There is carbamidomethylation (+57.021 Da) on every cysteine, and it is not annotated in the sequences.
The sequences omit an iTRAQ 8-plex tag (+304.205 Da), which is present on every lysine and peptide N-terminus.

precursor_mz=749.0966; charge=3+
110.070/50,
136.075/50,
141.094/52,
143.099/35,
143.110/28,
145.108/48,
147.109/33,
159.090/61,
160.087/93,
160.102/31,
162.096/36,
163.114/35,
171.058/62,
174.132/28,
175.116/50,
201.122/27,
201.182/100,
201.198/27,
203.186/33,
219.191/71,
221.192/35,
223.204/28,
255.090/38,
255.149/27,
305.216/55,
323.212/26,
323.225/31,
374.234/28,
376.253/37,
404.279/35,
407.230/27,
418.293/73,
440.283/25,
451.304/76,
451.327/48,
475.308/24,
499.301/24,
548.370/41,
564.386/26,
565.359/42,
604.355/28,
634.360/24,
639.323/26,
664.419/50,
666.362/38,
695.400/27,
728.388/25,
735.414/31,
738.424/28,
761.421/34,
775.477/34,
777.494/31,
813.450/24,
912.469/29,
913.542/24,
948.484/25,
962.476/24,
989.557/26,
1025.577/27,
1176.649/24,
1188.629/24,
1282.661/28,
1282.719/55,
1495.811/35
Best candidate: SHQGVVIAADWLVGGK
Probability: 90%
Other candidates: none found
Bonds covered: 5 of 15
Taxon: Mus musculus
Residues whose order the peaks leave open: S1-V5, V6-D10, W11-L12
What each peak is: 451.33 -> y1 +K | 565.36 -> y3 +GG | 664.42 -> y4 +V | 813.45 -> b5 | 407.23 -> b5 2+ | 1282.72 -> b10 | 110.07 -> Imm-H | 159.09 -> Imm-W

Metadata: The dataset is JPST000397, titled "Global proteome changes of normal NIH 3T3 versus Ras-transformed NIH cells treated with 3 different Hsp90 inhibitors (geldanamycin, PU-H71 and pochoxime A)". Species of origin: Mus musculus. Protease: trypsin. MS used: TripleTOF 5600.